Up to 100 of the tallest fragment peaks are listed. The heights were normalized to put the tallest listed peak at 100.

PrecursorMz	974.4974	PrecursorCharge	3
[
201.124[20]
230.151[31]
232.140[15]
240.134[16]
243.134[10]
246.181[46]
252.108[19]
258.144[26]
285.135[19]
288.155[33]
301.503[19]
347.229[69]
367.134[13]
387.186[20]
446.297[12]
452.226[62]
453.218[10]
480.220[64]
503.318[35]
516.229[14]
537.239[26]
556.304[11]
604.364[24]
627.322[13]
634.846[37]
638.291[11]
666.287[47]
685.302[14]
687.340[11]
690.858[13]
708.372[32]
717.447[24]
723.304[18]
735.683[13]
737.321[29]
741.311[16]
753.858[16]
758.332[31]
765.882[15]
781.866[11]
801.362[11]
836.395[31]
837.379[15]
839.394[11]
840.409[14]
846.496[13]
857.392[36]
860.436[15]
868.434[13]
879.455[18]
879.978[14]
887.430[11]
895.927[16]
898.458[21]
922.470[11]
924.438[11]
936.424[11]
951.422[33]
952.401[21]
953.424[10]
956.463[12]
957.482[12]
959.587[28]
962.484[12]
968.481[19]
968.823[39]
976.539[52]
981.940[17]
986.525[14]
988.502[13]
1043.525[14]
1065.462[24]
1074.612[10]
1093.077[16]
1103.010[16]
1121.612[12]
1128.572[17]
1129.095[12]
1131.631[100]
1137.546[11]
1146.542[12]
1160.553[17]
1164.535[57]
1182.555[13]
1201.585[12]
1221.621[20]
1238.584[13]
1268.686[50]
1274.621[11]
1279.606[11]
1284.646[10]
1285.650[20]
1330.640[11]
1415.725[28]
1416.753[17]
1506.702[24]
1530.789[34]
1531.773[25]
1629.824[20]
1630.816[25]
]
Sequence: IN[+0.9840]GGHGEAVDNVKVDFHGDLELTGVTVK
How sure: probable
Could also be: nothing close
Mods: deamidation on N2 | Mass error: +4.7 ppm | Matched intensity: 64% | Cleavages seen: 23 of 27 | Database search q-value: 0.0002
Ions assigned: y11 at 1131.631; y3 at 347.229; b5 at 480.220; a5 at 452.226; b12 at 1164.535; y12 at 1268.686; b7 at 666.287; y2 at 246.181; prec-NH3^3 at 968.823; y12^2 at 634.846; y5 at 503.318; y14 at 1530.789; b10 at 951.422; y13^2 at 708.372; b9 at 836.395; b8 at 737.321; y13 at 1415.725; y9 at 959.587; a3 at 258.144; b6 at 537.239; y15 M+1 at 1630.816; y6 at 604.364; y7 at 717.447; b11 at 1065.462; b15 at 1506.702; y26^3 at 898.458; y23^2 at 1221.621; a2 at 201.124; y15 at 1629.824; internal FH at 285.135; prec-H2O^3 at 968.481; internal GGH at 252.108; b19^2 at 981.940; b17^2 at 895.927; b21^2 at 1103.010; b15^2 at 753.858; y20^2 at 1093.077; y14^2 at 765.882; y19^2 at 1043.525; internal N[+0.9840]GGH at 367.134; b24^2 at 1238.584; y8 at 846.496; y4 at 446.297; b23-NH3^2 at 1201.585; b13-H2O at 1274.621; b18^2 at 924.438; b17-NH3^2 at 887.430; b14-H2O^2 at 687.340; b13-NH3^2 at 638.291; b25-NH3^2 at 1279.606; y10 at 1074.612; internal LE at 243.134

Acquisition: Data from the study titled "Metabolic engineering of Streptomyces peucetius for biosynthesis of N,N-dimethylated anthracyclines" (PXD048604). The specimen is from Streptomyces peucetius subsp. caesius. Digestion protease: trypsin. Data were collected with HCD fragmentation on Q Exactive HF.